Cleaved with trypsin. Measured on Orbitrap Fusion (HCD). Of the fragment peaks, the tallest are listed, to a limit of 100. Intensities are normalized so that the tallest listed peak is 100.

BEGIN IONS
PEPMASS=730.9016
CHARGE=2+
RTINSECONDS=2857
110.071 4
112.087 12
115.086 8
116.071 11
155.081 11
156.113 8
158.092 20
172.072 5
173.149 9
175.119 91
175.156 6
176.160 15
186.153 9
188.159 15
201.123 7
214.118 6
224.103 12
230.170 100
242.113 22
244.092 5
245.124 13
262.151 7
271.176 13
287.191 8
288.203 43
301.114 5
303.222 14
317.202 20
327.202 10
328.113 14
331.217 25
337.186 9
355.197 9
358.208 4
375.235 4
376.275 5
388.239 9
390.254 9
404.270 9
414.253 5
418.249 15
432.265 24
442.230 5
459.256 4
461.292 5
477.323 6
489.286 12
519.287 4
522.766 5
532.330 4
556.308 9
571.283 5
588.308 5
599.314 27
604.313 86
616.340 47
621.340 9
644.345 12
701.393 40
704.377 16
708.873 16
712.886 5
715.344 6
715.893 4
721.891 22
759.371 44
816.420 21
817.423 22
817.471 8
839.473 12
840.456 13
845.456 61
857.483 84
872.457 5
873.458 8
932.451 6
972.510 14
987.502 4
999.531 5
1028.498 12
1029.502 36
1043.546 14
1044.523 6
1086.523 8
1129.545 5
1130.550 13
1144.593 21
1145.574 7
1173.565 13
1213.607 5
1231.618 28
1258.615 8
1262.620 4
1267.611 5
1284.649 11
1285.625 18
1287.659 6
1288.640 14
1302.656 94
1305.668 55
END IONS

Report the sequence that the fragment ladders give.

The precursor ion (m/z 730.9016, charge 2+) has a neutral mass of 1459.789 Da.

y ions in order from the C-terminus, measured from water plus a proton (19.018):
y1 175.119: +156.101 = R
y2 262.151: +87.032 = S
y3 375.235: +113.084 = L/I
y5 519.287: +144.052 = a gap that fits G + S (order open)
y6 616.340: +97.053 = P
y8 857.483: +241.143 = a gap that fits L/I + Q (order open)
y9 972.510: +115.027 = D
y10 1043.546: +71.036 = A
y11 1144.593: +101.047 = T
How far from the last y ion to MH+? 316.20 = S with the terminal +229.16

Here is the b series, read from the N-terminus and starting from a proton (1.007):
b1 317.202: +316.195 = S with the terminal +229.16
b2 418.249: +101.047 = T
b3 489.286: +71.037 = A
b4 604.313: +115.027 = D
b6 845.456: +241.143 = a gap that fits L/I + Q (order open)
b8 999.531: +154.075 = a gap that fits G + P (order open)

Between the cleavages of b 999.531 and y 519.287, by the precursor mass: 57.01 = G
Between the cleavages of b 999.531 and y 375.235, by the precursor mass: 87.04 = S

These steps get as far as [+229.1629]-STAD<gap 241.143>PGSLSR, leaving the gaps open. Any L could be I.

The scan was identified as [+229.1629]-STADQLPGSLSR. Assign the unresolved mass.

241.143: QL, 241.143 by calculation
The peptide's calculated mass is 1459.783 Da.

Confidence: 0.99
Explained peaks:
y1: 175.119
y2: 262.151
y3: 375.235
y5: 519.287
y6: 616.340
y8: 857.483
y9: 972.510
y10: 1043.546
y11: 1144.593
b1: 317.202
b2: 418.249
b3: 489.286
b4: 604.313
b6: 845.456
b8: 999.531
y1-17: 158.092
y2-17: 245.124
y3-17: 358.208
y6-17: 599.314
y8-18: 839.473
y8-17: 840.456
b5-17: 715.344
a2: 390.254
a3: 461.292
prec-18^2: 721.891
PGS-18 internal: 224.103
PGS internal: 242.113
LPGS internal: 355.197
PGSLS internal: 442.230
imm. R-17: 112.087
intact tag: 230.170